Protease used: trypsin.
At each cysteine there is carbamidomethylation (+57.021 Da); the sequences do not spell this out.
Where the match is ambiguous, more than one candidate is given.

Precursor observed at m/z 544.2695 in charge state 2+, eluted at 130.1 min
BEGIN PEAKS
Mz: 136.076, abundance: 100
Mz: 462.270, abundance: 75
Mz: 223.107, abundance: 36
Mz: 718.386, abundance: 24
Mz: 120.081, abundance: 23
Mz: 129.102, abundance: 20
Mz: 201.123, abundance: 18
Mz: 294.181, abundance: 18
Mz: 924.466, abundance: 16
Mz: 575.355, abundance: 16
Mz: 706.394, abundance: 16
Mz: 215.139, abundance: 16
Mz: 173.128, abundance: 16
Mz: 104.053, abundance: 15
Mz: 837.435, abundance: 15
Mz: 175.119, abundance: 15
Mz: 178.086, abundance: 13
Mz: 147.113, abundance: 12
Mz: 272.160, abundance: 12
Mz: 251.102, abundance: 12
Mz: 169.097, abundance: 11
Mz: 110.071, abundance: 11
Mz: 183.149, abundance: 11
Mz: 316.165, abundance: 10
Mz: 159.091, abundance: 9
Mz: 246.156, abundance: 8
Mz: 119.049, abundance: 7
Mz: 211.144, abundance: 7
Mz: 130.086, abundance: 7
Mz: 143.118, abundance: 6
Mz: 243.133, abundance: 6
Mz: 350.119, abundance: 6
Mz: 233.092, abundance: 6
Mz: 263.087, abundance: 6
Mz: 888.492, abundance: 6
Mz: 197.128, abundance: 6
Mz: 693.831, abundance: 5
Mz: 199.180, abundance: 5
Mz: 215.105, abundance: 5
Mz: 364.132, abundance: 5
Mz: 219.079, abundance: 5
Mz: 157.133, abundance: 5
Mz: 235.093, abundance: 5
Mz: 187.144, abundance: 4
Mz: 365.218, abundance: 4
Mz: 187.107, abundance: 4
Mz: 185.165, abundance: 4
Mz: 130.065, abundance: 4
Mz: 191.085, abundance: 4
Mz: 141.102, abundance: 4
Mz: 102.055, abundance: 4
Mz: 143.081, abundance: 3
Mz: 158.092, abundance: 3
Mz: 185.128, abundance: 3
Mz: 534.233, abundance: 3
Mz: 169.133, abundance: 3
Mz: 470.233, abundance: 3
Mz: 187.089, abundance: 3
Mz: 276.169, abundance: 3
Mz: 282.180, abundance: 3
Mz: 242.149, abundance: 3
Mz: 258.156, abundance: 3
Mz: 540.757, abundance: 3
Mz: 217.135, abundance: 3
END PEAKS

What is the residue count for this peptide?
Peptide length = 9 residues.

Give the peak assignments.
ion	m/z
y1 +K	147.113
y2 +F	294.181
y3 +A	365.218
y4 +P	462.270
y5 +L	575.355
y6 +M	706.394
y7 +M	837.435
y8 +S	924.466
b2 +YS	251.102
y1-H2O	129.102
y1-NH3	130.086
y2-H2O	276.169
b2-H2O	233.092
b3-H2O	364.132
a2	223.107
int. PA-CO	141.102
int. PA	169.097
int. LP-CO	183.149
int. SM-CO	191.085
int. LP	211.144
int. SM	219.079
int. MM-CO	235.093
int. MM	263.087
int. LPA	282.180
int. PAF	316.165
int. SMM	350.119
imm. M	104.053
imm. F	120.081
imm. Y	136.076

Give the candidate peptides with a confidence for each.
YSMMLPAFK, almost certain, 99%